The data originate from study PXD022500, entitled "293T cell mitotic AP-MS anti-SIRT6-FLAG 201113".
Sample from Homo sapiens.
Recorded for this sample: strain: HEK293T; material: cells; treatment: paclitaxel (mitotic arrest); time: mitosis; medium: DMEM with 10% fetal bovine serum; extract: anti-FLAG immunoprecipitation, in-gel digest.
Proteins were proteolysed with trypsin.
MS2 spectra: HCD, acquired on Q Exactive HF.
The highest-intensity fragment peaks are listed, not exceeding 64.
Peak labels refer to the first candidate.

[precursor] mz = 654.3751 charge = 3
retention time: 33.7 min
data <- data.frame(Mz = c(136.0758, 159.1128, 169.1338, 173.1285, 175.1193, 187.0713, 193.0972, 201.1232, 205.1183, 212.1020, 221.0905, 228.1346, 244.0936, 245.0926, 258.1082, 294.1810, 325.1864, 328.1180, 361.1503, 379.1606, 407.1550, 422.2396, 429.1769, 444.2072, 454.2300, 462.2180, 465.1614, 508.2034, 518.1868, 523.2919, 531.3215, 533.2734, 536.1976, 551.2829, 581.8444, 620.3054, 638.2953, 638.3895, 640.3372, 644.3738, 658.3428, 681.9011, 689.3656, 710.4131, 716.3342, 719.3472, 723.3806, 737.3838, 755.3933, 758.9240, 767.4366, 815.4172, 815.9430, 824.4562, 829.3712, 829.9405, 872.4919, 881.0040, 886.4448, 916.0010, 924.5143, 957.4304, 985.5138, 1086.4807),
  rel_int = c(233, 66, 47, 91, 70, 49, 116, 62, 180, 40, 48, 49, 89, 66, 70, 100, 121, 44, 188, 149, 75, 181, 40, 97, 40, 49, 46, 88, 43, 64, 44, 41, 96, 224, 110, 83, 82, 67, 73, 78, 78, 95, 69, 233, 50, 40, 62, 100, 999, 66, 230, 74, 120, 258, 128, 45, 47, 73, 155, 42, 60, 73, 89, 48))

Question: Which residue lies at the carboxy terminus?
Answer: It is arginine (R).

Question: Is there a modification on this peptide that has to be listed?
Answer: No, none.

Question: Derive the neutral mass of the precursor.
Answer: A neutral mass of 1960.103 Da follows from (m/z − 1.00728) × 3.

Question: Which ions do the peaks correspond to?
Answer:
y_1 +R 175.1193
y_9^2+ 531.3215
y_10^2+ +T 581.8444
y_11^2+ +I 638.3895
y_13^2+ +GS 710.4131
y_14^2+ +N 767.4366
y_15^2+ +N 824.4562
y_16^2+ +L 881.0040
y_17^2+ +S 924.5143
b_2 +LS 201.1232
y_14-NH3^2+ 758.9240
y_15-NH3^2+ 815.9430
y_16-NH3^2+ 872.4919
y_17-NH3^2+ 916.0010
a_2 173.1285

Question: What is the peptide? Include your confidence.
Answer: LSLNNGSITHLVIRPNGR (almost certain)

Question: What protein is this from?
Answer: Serine/threonine-protein phosphatase PGAM5, mitochondrial (PGAM5, Q96HS1), residues 252 to 269.

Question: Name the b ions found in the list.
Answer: b2.

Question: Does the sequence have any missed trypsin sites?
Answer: No missed sites.

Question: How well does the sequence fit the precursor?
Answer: The m/z should be 654.3728 in theory, so the error is +3.5 ppm.